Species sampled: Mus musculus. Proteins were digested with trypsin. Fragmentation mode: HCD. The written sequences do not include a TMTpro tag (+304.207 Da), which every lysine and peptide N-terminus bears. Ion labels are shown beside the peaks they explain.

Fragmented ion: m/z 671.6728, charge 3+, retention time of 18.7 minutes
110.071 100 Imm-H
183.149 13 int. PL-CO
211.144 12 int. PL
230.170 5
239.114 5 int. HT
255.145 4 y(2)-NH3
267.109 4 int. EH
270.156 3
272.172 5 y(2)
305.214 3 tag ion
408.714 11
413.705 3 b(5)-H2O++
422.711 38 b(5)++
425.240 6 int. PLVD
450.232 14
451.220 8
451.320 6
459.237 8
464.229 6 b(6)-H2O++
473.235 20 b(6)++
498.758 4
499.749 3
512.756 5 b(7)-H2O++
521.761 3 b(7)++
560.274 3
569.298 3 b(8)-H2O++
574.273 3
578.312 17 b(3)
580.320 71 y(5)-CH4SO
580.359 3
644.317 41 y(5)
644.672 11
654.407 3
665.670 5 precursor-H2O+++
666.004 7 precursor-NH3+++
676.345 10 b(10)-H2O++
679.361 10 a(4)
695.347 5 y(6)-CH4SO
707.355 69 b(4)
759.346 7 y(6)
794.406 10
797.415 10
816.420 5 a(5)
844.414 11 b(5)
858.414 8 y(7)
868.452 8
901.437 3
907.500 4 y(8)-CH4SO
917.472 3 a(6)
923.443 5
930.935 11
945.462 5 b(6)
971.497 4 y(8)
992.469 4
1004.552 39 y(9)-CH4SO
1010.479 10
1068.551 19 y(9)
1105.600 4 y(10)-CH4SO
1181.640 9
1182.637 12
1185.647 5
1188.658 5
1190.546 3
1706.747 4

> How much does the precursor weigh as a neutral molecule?
Mass (neutral) 2011.997 Da, computed as (m/z − 1.00728) × 3.

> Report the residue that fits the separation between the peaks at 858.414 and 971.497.
It works out to 113.083, which fits leucine or isoleucine (L/I) (residue mass 113.084).

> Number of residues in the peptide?
15 residues long.

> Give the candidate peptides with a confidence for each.
GSEEHTPLVDPQM[+15.9949]PR, 0.99